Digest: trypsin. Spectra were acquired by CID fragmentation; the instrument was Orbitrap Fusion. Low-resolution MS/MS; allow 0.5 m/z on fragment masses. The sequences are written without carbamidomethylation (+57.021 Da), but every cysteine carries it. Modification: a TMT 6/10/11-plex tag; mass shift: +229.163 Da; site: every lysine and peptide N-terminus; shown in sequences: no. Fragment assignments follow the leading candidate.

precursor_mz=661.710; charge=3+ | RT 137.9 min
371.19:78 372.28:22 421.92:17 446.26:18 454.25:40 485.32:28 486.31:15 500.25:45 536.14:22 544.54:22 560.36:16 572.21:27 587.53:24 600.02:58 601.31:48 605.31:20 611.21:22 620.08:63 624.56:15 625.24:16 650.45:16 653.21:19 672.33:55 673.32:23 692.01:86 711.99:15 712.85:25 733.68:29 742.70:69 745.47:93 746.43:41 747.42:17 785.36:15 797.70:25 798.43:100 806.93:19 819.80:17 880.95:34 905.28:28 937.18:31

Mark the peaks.
m/z 371.19: y3
m/z 500.25: y4
m/z 601.31: y5
m/z 672.33: y6
m/z 785.36: y7
m/z 620.08: y11²⁺
m/z 485.32: b3
m/z 745.47: b5
m/z 600.02: b9²⁺
m/z 692.01: b11²⁺
m/z 742.70: b12²⁺
m/z 905.28: b15²⁺
m/z 806.93: b13²⁺ or y14²⁺
m/z 673.32: y6 iso1
m/z 746.43: b5 iso1

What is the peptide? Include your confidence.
{"AALPYPLDQLATEPVR": 0.99}

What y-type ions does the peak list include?
y3, y4, y5, y6, y7 and y11.

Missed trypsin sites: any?
Count: 0.

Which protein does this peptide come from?
Exosome complex exonuclease RRP4 (PAPYR_5667, A0ABQ8UGW2), residues 232 to 247.